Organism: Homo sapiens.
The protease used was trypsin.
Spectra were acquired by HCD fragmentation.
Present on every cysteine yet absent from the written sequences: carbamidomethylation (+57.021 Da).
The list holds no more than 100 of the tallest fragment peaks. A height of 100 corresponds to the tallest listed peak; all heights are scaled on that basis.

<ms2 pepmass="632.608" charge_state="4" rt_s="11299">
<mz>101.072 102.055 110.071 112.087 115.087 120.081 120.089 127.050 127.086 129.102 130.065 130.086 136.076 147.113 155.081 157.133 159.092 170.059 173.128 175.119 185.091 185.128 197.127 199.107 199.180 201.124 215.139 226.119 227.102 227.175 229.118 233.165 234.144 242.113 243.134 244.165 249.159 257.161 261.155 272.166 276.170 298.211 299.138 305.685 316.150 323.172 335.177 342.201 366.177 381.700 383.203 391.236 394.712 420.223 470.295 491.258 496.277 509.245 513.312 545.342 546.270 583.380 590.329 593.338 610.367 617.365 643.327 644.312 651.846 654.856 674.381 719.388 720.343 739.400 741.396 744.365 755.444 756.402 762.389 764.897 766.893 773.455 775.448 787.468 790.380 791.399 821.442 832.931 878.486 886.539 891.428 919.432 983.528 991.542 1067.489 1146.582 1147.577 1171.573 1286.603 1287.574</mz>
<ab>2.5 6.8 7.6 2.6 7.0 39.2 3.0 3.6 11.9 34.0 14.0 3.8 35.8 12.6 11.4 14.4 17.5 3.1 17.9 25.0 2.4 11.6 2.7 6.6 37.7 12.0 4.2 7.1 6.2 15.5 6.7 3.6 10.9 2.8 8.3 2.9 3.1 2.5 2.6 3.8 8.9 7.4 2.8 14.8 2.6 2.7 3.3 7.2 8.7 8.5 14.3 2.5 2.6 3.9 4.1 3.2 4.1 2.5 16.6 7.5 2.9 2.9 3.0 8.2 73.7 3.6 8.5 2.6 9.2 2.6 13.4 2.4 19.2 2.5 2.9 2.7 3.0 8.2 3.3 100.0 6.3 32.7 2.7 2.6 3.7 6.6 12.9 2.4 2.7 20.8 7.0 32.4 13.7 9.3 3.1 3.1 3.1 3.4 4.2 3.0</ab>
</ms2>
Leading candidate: GVFKLEVIIPERYPFEPPQIR
Reliability: 99%
Monoisotopic mass: 2526.3999 Da
Taxon: Homo sapiens
Observed mass: 2526.403 Da
Peaks accounted for:
  764.897 y12++
  610.367 y5+
  120.081 Imm-F
  199.180 int II-CO
  136.076 Imm-Y
  129.102 a2+
  773.455 b7+
  175.119 y1+
  886.539 b8+
  513.312 y4+
  227.175 int II
  305.685 y5++
  383.203 int PER
  983.528 y8+
  674.381 b6+
  821.442 y13++
  201.124 int EV-CO
  651.846 y10++
  276.170 a3+
  643.327 y10-NH3++
  243.134 int LE
  593.338 y5-NH3+
  545.342 b5+
  342.201 int LEV
  226.119 int PQ
  102.055 Imm-E
  229.118 int EV
  199.107 int PE-CO
  227.102 int PE
  215.139 int LE-CO
  470.295 int KLEV
  790.380 int PERYPF
  1147.577 y9+ 13C
  1146.582 y9+
  755.444 b7-H2O+
  323.172 int PPQ
  112.087 Imm-R-NH3
  257.161 y4++
  101.072 Imm-Q
  739.400 y6+